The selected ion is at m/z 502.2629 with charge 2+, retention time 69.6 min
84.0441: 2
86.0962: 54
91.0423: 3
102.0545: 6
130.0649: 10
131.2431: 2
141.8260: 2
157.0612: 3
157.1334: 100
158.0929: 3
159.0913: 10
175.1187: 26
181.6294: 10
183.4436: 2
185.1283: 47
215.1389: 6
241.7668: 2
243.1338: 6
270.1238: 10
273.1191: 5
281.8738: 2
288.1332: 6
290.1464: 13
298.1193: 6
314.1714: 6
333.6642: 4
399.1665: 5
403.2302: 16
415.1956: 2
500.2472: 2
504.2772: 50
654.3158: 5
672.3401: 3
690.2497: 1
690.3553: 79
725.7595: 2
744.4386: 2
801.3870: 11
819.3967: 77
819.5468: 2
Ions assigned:
84.04: imm. E-H2O
86.10: imm. L/I
102.05: imm. E
157.13: a2
158.09: y1-NH3
159.09: imm. W
175.12: y1
185.13: b2
215.14: int TL
243.13: int LE
270.12: int WT-H2O
273.12: y2-NH3
288.13: int WT
290.15: y2
314.17: b3
403.23: y3
500.25: b4
504.28: y4
672.34: y5-H2O
690.36: y5
801.39: y6-H2O
819.40: y6
Likeliest peptide: ALEWTLDR, 99%
Mods: none
Chemical formula: C45H70N12O14
Calculated mass: 1002.5134 Da
Mass error: -2.2 ppm
Observed mass: 1002.511 Da

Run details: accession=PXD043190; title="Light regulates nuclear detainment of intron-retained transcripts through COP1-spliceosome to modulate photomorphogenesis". The analysed material came from Arabidopsis thaliana. The protease used was trypsin. Precursors were fragmented using HCD; instrument: Orbitrap Fusion.